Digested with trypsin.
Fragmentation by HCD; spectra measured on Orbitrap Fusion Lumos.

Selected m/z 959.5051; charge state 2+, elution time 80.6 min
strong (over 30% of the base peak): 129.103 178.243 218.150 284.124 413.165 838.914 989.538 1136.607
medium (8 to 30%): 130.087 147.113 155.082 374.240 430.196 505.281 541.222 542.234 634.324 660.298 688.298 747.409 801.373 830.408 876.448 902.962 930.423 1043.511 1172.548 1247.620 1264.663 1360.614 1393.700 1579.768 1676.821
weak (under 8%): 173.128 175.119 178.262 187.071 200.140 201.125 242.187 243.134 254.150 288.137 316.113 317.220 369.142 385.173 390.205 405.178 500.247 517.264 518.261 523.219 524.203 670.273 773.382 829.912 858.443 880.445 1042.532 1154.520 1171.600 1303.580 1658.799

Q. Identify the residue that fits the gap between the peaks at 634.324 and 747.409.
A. Peak-to-peak difference 113.085; matches leucine or isoleucine (L/I), residue mass 113.084.

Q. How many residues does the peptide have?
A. 17 residues in total.

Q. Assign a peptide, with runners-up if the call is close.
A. LKPGEEQFLELEMGVAK
Confidence: 99%

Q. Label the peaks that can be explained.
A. y1-H2O = 129.103; y1-NH3 = 130.087; y1 = 147.113; int(PG) = 155.082; int(GE) = 187.071; y2-H2O = 200.140; y2-NH3 = 201.125; y2 = 218.150; b2 = 242.187; int(LE) = 243.134; int(PGE) = 284.124; int(MGV) = 288.137; int(GEE) = 316.113; y3 = 317.220; y4 = 374.240; int(FLE) = 390.205; int(EQF) = 405.178; int(PGEE) = 413.165; y5 = 505.281; int(EQFL) = 518.261; int(PGEEQ) = 541.222; y6 = 634.324; int(PGEEQF) = 688.298; y7 = 747.409; y15-H2O++ = 829.912; y15-NH3++ = 830.408; y15++ = 838.914; y8-H2O = 858.443; y8 = 876.448; y16++ = 902.962; y9 = 989.538; y10 = 1136.607; b10 = 1171.600; y11 = 1264.663; y12 = 1393.700; y14 = 1579.768; y15-H2O = 1658.799; y15 = 1676.821

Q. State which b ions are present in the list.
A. b2 and b10.

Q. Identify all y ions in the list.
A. y1, y2, y3, y4, y5, y6, y7, y8, y9, y10, y11, y12, y14, y15 and y16.